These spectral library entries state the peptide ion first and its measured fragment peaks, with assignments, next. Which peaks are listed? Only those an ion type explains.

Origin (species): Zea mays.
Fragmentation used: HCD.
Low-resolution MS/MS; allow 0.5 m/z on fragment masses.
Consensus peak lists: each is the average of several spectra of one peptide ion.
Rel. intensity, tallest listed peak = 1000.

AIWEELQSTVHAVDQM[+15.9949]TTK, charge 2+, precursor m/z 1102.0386
* 129.1=684 (y1-18)
* 159.0=1000 (W immonium)
* 185.2=444 (b2)
* 349.2=374 (y3)
* 371.3=514 (b3)
* 496.3=491 (y4)
* 500.3=441 (b4)
* 624.5=450 (y5)
* 629.3=714 (b5)
* 731.4=333 (y13^2)
* 739.5=500 (y6)
* 742.5=605 (b6)
* 838.4=461 (y7)
* 852.4=353 (y15^2 or b7-18)
* 909.5=385 (y8)
* 1046.6=957 (y9)
* 1093.0=491 (p-18^2)
* 1246.8=425 (y11)
* 1294.7=366 (b11)
* 1333.7=621 (y12)
* 1461.7=339 (y13)
* 1574.8=400 (y14)
How sure: 0.99